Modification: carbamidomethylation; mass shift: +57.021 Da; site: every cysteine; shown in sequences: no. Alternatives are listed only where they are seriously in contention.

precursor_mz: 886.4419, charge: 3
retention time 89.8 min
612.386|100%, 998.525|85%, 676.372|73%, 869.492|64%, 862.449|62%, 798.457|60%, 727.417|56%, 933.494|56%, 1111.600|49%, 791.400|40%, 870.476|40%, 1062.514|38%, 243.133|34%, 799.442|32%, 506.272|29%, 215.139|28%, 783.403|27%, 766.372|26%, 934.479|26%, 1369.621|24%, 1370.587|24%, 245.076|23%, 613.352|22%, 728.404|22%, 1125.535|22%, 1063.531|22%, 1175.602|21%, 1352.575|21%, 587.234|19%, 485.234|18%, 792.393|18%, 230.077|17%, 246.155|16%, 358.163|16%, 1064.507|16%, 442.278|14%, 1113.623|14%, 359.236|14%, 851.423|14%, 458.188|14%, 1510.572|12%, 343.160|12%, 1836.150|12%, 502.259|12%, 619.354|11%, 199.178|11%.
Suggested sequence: IENQQGIDNLDEIIEAADGIM[+15.9949]IAR, very strong, 99%
Mods: oxidation on M21; Explained intensity: 55%; Bond coverage: 15 of 23; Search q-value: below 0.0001; Species: Streptococcus pneumoniae; Neutral mass: 2656.304 Da
Assigned peaks: 215.139 (a(2)), 230.077 (internal DN), 243.133 (b(2)), 245.076 (internal DE), 246.155 (y(2)), 343.160 (internal IDN), 359.236 (y(3)), 458.188 (internal DNLD), 485.234 (b(4)), 506.272 (y(4)), 619.354 (y(5)), 676.372 (y(6)), 766.372 (b(7)-NH3), 783.403 (b(7)), 791.400 (y(7)), 862.449 (y(8)), 933.494 (y(9)), 998.525 (y(10)-CH4SO), 1062.514 (y(10)), 1111.600 (y(11)-CH4SO), 1125.535 (b(10)), 1175.602 (y(11)), 1352.575 (b(12)-NH3), 1369.621 (b(12))

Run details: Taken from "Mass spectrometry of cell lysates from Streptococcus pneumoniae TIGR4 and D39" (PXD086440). The study covers Streptococcus pneumoniae TIGR4 and Streptococcus pneumoniae D39. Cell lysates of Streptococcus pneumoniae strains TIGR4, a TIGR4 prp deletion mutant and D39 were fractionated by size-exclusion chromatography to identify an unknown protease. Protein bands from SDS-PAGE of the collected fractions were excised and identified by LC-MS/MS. Experimental condition: strain: D39; genotype: wild type; material: cell lysate; extract: size-exclusion fractions 4-5, >10 kDa, SDS-PAGE band. The peptides come from proteins digested with trypsin. Run on Q Exactive HF.